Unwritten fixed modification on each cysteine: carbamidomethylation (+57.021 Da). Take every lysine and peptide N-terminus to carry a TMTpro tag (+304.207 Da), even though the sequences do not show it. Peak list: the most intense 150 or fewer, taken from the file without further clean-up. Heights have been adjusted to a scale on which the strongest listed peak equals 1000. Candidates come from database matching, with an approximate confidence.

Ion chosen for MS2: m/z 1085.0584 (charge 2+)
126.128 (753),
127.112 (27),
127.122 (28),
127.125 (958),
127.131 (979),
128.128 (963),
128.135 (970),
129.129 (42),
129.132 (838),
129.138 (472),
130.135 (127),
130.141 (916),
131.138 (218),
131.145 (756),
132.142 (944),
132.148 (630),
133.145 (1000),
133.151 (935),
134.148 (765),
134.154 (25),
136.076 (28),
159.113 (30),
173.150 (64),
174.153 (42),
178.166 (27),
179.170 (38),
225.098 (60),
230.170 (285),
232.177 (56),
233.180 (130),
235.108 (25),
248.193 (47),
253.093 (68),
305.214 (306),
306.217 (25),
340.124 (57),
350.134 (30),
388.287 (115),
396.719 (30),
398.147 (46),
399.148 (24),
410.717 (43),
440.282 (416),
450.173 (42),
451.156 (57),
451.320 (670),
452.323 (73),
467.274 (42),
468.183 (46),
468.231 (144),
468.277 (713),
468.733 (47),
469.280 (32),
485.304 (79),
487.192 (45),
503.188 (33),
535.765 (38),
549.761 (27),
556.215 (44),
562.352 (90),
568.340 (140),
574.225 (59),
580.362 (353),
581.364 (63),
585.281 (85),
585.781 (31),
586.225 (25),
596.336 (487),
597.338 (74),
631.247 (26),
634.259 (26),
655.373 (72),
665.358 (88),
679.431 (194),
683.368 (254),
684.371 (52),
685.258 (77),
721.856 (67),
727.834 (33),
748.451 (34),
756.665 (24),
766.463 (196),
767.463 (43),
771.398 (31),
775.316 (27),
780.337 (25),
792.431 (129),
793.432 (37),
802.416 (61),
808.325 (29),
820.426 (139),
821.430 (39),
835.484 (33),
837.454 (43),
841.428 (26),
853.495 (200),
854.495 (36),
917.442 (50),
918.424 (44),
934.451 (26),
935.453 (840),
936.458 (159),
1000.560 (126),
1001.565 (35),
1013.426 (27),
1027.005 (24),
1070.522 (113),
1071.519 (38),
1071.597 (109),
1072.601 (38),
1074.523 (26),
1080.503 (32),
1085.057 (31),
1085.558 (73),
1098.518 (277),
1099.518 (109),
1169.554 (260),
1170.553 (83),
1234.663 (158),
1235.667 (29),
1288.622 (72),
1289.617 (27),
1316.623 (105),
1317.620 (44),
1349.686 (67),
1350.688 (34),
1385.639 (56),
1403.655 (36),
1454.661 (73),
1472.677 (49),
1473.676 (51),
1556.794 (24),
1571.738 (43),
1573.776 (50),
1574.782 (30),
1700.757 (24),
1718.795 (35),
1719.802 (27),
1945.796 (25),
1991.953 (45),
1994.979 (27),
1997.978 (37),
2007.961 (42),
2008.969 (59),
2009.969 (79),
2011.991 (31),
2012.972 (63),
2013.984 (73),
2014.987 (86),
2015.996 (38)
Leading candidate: YQSHDYAFSSVEK
How sure: firm, 99%
Elemental formula: C86[13C]14H147N19[15N]4O30
Monoisotopic mass: 2168.1035 Da
Precursor mass error: -0.6 ppm
Share of listed intensity explained: 88%
Protein: Prenylcysteine oxidase 1 (Pcyox1, Q99ML5)
Ion assignments: reporter ion (126.128), reporter ion (127.122), reporter ion (127.125), reporter ion (127.131), reporter ion (128.128), reporter ion (128.135), reporter ion (129.129), reporter ion (129.132), reporter ion (129.138), reporter ion (130.135), reporter ion (130.141), reporter ion (131.138), reporter ion (131.145), reporter ion (132.142), reporter ion (132.148), reporter ion (133.145), reporter ion (133.151), reporter ion (134.148), reporter ion (134.154), immonium Y (136.076), int. SH (225.098), int. YA (235.108), int. HD (253.093), intact tag (305.214), intact tag isotope (306.217), int. SHD (340.124), int. DYA (350.134), a1 (440.282), y1 (451.320), y1 isotope (452.323), int. QSHD (468.183), b1 (468.277), b1 isotope (469.280), int. HDYA (487.192), int. SHDY (503.188), b6++ (549.761), y2-H2O (562.352), a2 (568.340), y2 (580.362), y2 isotope (581.364), b7++ (585.281), b7++ isotope (585.781), b2 (596.336), b2 isotope (597.338), a3 (655.373), b3-H2O (665.358), y3 (679.431), b3 (683.368), b3 isotope (684.371), y4-H2O (748.451), y4 (766.463), y4 isotope (767.463), a4 (792.431), a4 isotope (793.432), b4-H2O (802.416), b4 (820.426), b4 isotope (821.430), y5-H2O (835.484), y5 (853.495), y5 isotope (854.495), b5-H2O (917.442), b5-NH3 (918.424), b5 (935.453), b5 isotope (936.458), y6 (1000.560), y6 isotope (1001.565), a6 (1070.522), a6 isotope (1071.519), y7 (1071.597), y7 isotope (1072.601), b6-H2O (1080.503), precursor++ (1085.057), precursor++ isotope (1085.558), b6 (1098.518), b6 isotope (1099.518), b7 (1169.554), b7 isotope (1170.553), y8 (1234.663), y8 isotope (1235.667), a8 (1288.622), a8 isotope (1289.617), b8 (1316.623), b8 isotope (1317.620), y9 (1349.686), y9 isotope (1350.688), b9-H2O (1385.639), b9 (1403.655), b10-H2O (1472.677), b10-H2O isotope (1473.676), b11-H2O (1571.738), y11 (1573.776), y11 isotope (1574.782), b12 (1718.795), b12 isotope (1719.802)

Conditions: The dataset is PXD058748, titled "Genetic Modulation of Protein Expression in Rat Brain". organism=Rattus norvegicus. enzyme=trypsin. These are HCD spectra acquired on Orbitrap Fusion.